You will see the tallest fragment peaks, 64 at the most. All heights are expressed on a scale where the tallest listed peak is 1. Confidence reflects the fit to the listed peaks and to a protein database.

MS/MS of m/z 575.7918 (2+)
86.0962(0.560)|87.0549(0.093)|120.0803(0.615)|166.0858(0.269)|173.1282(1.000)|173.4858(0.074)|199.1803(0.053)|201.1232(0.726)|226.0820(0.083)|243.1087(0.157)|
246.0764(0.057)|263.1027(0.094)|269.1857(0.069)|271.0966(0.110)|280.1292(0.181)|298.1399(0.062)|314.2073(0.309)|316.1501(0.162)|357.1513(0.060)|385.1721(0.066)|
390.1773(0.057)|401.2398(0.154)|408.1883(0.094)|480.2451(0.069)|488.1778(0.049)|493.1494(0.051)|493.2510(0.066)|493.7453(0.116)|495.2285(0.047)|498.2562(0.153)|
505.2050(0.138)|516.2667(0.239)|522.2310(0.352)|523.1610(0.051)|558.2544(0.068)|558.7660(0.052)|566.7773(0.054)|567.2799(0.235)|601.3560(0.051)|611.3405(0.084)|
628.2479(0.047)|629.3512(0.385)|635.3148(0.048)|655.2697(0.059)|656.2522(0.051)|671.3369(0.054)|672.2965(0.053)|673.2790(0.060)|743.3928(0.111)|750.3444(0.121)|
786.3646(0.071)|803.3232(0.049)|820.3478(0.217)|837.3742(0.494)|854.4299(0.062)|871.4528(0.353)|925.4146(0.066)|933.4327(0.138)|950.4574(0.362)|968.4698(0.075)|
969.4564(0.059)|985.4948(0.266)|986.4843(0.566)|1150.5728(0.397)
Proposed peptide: SLISDLNQNF
How sure: 99%
Modifications: none | Molecular formula: C50H79N13O18 | Precursor error: +2.1 ppm | Intensity explained: 80% | Backbone bonds with an ion: 8 of 9 | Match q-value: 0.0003 | Observed mass: 1149.569 Da
Peak labels:
86.0962(0.560) imm. L/I|87.0549(0.093) imm. N|120.0803(0.615) imm. F|166.0858(0.269) y1|173.1282(1.000) a2|173.4858(0.074) unknown|199.1803(0.053) unknown|201.1232(0.726) b2|226.0820(0.083) unknown|243.1087(0.157) internal NQ|
246.0764(0.057) unknown|263.1027(0.094) y2-NH3|269.1857(0.069) unknown|271.0966(0.110) unknown|280.1292(0.181) y2|298.1399(0.062) internal ISD-H2O|314.2073(0.309) b3|316.1501(0.162) internal ISD|357.1513(0.060) internal NQN|385.1721(0.066) unknown|
390.1773(0.057) y3-H2O|401.2398(0.154) b4|408.1883(0.094) y3|480.2451(0.069) unknown|488.1778(0.049) unknown|493.1494(0.051) unknown|493.2510(0.066) unknown|493.7453(0.116) unknown|495.2285(0.047) unknown|498.2562(0.153) b5-H2O|
505.2050(0.138) y4-NH3|516.2667(0.239) b5|522.2310(0.352) y4|523.1610(0.051) unknown|558.2544(0.068) unknown|558.7660(0.052) unknown|566.7773(0.054) unknown|567.2799(0.235) precursor-NH3++|601.3560(0.051) a6|611.3405(0.084) b6-H2O|
628.2479(0.047) unknown|629.3512(0.385) b6|635.3148(0.048) y5|655.2697(0.059) unknown|656.2522(0.051) unknown|671.3369(0.054) unknown|672.2965(0.053) unknown|673.2790(0.060) unknown|743.3928(0.111) b7|750.3444(0.121) y6|
786.3646(0.071) unknown|803.3232(0.049) unknown|820.3478(0.217) y7-NH3|837.3742(0.494) y7|854.4299(0.062) b8-NH3|871.4528(0.353) b8|925.4146(0.066) unknown|933.4327(0.138) y8-NH3|950.4574(0.362) y8|968.4698(0.075) b9-NH3|
969.4564(0.059) unknown|985.4948(0.266) b9|986.4843(0.566) unknown|1150.5728(0.397) precursor

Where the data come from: The biological source of the sample is Homo sapiens. Sample conditions: run type: fraction series; strain: SK-N-MC expressing HLA-A*02:01; material: cells; health: Ewing sarcoma; treatment: untreated; extract: HLA class I peptides (bb7.2 immunoprecipitation); fraction: 10. A protease was not used on the sample before the peptides were measured. The mass spectrometer used for acquisition was Orbitrap Fusion.